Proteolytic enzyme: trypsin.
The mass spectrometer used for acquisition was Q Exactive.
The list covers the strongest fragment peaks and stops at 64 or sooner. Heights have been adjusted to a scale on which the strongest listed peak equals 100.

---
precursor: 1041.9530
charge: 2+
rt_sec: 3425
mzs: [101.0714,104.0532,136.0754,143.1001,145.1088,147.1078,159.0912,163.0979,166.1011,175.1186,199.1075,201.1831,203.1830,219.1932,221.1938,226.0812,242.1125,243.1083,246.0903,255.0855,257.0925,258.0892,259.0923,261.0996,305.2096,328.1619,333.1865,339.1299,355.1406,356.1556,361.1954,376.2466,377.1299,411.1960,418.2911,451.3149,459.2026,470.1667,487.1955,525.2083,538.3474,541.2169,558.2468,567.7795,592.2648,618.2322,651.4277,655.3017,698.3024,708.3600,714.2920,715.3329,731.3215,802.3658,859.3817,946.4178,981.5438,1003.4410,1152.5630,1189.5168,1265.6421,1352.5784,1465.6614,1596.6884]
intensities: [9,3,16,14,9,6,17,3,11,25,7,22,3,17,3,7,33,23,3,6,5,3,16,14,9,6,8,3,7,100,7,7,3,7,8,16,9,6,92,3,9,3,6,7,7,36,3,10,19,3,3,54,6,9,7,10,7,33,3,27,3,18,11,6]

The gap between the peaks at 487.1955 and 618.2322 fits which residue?
It works out to 131.0367, which fits methionine (M) (residue mass 131.0405).

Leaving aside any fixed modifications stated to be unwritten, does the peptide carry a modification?
Yes. On the peptide: acetylation on the N-terminus and carbamidomethylation on C15.

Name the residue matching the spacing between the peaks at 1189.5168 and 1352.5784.
Delta = 163.0616; match: tyrosine (Y) (residue mass 163.0633).

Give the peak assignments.
175.1186 (y1); 361.1954 (y2); 715.3329 (y5); 802.3658 (y6); 859.3817 (y7); 946.4178 (y8); 1003.4410 (y9); 1189.5168 (y10); 1352.5784 (y11); 1465.6614 (y12); 242.1125 (b2); 356.1556 (b3); 487.1955 (b4); 618.2322 (b5); 731.3215 (b6); 698.3024 (y5-NH3); 339.1299 (b3-NH3); 470.1667 (b4-NH3); 714.2920 (b6-NH3); 328.1619 (a3); 459.2026 (a4); 243.1083 (QN internal); 246.0903 (NM internal); 258.0892 (PC[+57.0215] internal); 355.1406 (PPC[+57.0215] internal); 377.1299 (NMM internal); 541.2169 (PPC[+57.0215]W internal); 101.0714 (imm. Q); 104.0532 (imm. M); 136.0754 (imm. Y); 159.0912 (imm. W)

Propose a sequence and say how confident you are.
1. [+42.0106]-AQNMMLYWGSGSPPC[+57.0215]WR [secure]